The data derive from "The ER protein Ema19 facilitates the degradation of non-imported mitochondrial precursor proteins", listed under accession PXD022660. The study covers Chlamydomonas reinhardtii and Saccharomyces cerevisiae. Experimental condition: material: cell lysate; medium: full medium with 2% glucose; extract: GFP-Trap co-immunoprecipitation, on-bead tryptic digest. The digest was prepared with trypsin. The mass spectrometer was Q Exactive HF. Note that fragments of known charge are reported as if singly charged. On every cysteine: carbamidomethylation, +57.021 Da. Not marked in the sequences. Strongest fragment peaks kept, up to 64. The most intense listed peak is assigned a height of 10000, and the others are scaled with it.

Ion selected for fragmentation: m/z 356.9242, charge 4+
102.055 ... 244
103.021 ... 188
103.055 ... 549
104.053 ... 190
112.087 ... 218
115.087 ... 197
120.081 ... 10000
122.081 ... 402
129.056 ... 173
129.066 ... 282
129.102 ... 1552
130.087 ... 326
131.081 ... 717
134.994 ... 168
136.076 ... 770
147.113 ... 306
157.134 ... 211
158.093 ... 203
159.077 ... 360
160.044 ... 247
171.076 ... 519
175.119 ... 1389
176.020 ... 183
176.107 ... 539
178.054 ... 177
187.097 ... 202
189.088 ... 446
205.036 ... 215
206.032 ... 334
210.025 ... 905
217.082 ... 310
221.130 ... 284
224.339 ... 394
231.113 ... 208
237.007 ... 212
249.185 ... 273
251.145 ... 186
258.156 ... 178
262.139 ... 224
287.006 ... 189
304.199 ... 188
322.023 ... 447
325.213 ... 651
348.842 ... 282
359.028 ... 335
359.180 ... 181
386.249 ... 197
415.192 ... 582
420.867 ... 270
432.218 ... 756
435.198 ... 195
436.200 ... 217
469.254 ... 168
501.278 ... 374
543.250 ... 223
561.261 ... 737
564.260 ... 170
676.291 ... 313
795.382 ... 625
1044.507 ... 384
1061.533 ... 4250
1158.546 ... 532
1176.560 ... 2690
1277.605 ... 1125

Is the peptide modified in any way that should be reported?
No.

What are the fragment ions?
y1 +R at 175.119; y3 +QE at 432.218; y4 +E at 561.261; y5 +D at 676.291; y8 +TRK at 1061.533; y9 +D at 1176.560; y10 +T at 1277.605; y1-NH3 at 158.093; y3-NH3 at 415.192; y4-H2O at 543.250; y8-NH3 at 1044.507; y9-H2O at 1158.546; b2-H2O at 231.113; a2 at 221.130; int TD-CO at 189.088; int TD at 217.082; int TR at 258.156; int TRK at 386.249; int DTRK at 501.278; imm(E) at 102.055; imm(R-NH3) at 112.087; imm(F) at 120.081

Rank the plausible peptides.
FTDTRKDEQER, firm, 99%